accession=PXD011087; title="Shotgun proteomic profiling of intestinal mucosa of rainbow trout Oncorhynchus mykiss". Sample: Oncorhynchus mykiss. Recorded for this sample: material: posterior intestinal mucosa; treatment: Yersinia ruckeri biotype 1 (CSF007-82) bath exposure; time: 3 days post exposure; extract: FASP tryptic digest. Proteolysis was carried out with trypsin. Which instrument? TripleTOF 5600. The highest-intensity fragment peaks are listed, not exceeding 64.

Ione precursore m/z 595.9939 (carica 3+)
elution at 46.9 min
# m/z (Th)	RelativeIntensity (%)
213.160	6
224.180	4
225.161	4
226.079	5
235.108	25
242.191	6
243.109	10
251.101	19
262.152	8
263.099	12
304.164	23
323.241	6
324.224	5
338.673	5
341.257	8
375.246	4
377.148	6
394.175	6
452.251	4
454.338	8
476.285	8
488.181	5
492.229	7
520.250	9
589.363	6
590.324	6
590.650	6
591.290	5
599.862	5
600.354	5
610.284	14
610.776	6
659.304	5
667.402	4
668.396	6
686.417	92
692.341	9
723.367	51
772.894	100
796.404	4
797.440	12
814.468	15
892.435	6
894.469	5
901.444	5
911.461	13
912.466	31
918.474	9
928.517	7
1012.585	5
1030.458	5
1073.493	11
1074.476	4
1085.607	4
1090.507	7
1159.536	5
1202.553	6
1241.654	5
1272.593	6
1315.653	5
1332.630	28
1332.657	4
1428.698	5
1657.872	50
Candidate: KLVILEGDLERSEER 99%
Chemical formula: C76H132N22O27
Precursor mass error: -1.9 ppm
Explained intensity: 49%
Cleavages seen: 9 of 14
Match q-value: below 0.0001
Peak labels:
LV internal 213.160
b2-H2O 224.180
b2-NH3 225.161
b2 242.191
y2 304.164
b3-H2O 323.241
b3-NH3 324.224
y5(2+) 338.673
b3 341.257
b4 454.338
precursor-NH3(3+) 590.324
y10(2+) 610.284
y5-NH3 659.304
b12-H2O(2+) 668.396
y12(2+) 723.367
y13(2+) 772.894
b14-H2O(2+) 797.440
y7-NH3 901.444
y7 918.474
y9-NH3 1073.493
y9 1090.507
y11 1332.630
y12-NH3 1428.698
y14 1657.872